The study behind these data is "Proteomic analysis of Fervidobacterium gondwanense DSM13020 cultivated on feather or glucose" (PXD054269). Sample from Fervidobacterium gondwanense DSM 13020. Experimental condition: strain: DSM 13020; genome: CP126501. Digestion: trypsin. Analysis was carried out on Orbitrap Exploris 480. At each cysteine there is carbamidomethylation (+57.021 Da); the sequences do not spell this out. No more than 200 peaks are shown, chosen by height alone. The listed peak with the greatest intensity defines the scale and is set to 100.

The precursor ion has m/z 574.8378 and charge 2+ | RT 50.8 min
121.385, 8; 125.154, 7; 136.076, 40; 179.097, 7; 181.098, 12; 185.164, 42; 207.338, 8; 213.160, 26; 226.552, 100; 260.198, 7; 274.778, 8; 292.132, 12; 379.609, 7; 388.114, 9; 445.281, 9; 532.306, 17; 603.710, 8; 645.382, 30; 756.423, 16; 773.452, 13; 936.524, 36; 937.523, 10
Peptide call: VLYQLSGQIK (confident, 99%)
Modified residues: none | Calculated mass: 1147.6601 Da | Precursor error: +0.8 ppm | Bond coverage: 6 of 9 | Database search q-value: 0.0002 | From protein: pullulanase (SAMN02745226_01918, A0A1M7TEW2) | Protein positions: 819-828 | Precursor neutral mass: 1147.661 Da
Annotation:
136.076: imm Y
185.164: a2
213.160: b2
260.198: y2
292.132: int(YQ)
445.281: y4
532.306: y5
645.382: y6
756.423: y7-NH3
773.452: y7
936.524: y8
937.523: y8 isotope